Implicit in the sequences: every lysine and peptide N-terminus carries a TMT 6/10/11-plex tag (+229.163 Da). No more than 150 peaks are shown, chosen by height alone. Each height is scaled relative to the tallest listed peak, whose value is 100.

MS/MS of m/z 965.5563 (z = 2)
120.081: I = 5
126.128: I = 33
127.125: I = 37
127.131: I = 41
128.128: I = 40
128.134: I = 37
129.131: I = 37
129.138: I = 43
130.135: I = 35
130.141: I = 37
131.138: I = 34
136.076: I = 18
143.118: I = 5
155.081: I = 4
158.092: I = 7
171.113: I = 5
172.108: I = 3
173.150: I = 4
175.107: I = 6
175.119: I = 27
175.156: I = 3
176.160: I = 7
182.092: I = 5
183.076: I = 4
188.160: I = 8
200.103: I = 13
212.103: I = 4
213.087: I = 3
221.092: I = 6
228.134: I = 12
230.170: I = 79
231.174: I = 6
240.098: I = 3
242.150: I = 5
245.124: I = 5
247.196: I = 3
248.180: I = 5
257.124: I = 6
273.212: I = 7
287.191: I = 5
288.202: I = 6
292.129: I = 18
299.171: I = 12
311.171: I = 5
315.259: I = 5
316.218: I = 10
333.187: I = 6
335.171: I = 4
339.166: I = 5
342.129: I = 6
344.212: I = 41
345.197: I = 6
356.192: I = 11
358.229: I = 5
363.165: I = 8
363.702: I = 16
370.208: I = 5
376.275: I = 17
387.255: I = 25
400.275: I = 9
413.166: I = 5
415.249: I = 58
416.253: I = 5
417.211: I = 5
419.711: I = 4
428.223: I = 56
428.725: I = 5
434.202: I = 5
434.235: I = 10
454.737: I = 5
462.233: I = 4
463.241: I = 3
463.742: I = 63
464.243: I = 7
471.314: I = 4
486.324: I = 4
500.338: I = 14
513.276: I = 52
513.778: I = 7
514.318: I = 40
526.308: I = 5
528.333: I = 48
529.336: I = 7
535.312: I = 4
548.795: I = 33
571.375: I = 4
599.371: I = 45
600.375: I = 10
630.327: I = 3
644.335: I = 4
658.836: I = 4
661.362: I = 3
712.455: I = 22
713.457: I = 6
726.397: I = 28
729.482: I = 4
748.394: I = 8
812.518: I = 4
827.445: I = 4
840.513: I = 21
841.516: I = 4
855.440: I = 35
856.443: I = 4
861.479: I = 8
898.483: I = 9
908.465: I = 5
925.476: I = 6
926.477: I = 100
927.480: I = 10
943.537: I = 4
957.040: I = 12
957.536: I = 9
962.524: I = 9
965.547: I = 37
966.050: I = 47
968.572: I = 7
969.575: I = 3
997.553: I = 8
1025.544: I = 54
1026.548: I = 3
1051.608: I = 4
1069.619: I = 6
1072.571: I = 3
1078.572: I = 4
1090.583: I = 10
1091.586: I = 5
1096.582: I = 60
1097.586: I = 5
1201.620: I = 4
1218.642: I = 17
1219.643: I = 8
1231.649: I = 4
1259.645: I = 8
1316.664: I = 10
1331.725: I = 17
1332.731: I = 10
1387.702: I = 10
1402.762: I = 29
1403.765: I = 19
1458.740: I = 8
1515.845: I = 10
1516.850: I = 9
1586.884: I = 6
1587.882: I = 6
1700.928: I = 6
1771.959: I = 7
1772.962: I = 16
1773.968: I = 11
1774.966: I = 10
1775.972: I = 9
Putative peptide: NAIALQQTLSNITASR
Confidence in the match: fairly high
Mods: only the fixed ones
Calculated mass: 1929.0846 Da
Mass error: +6.9 ppm
Explained intensity: 53%
Bond coverage: 13 of 15
Protein: Exocyst complex component 4 (Sec8, Q9VNH6)
Position in protein: 893-908
Organism: Drosophila melanogaster
Precursor neutral mass: 1929.098 Da
Interpreted peaks: 230.170 -> cleaved tag | 415.249 -> b2 | 528.333 -> b3 | 966.050 -> p++ iso1 | 599.371 -> b4 | 129.138 -> tag reporter | 344.212 -> b1 | 127.131 -> tag reporter | 128.128 -> tag reporter | 128.134 -> tag reporter | 127.125 -> tag reporter | 965.547 -> p++ | 130.141 -> tag reporter | 129.131 -> tag reporter | 130.135 -> tag reporter | 131.138 -> tag reporter | 126.128 -> tag reporter | 1402.762 -> y13 | 175.119 -> y1 | 387.255 -> a2 | 712.455 -> b5 | 840.513 -> b6 | 1403.765 -> y13 iso1 | 1218.642 -> y11 | 1331.725 -> y12 | 500.338 -> a3 | 957.040 -> p-NH3++ | 1332.731 -> y12 iso1 | 1090.583 -> y10 | 600.375 -> b4 iso1 | 434.235 -> y4 | 316.218 -> a1 | 1515.845 -> y14 | 957.536 -> p-NH3++ iso1 | 962.524 -> y9 | 1516.850 -> y14 iso1 | 748.394 -> y7 | 1219.643 -> y11 iso1 | 861.479 -> y8 | 968.572 -> b7 | 529.336 -> b3 iso1 | 158.092 -> y1-NH3 | 1586.884 -> y15 | 713.457 -> b5 iso1 | 1587.882 -> y15 iso1 | 1069.619 -> b8 | 231.174 -> cleaved tag iso1 | 333.187 -> y3 | 370.208 -> int(LQQ) | 416.253 -> b2 iso1 | 417.211 -> y4-NH3 | 245.124 -> y2-NH3 | 1091.586 -> y10 iso1 | 1201.620 -> y11-NH3 | 571.375 -> a4 | 644.335 -> y6-NH3 | 841.516 -> b6 iso1 | 1051.608 -> b8-H2O | 812.518 -> a6 | 661.362 -> y6 | 1072.571 -> y10-H2O | 969.575 -> b7 iso1

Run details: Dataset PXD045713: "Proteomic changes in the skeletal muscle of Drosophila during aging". The biological material was derived from Drosophila melanogaster. The digest was prepared with trypsin. Data were collected with HCD fragmentation on Orbitrap Fusion.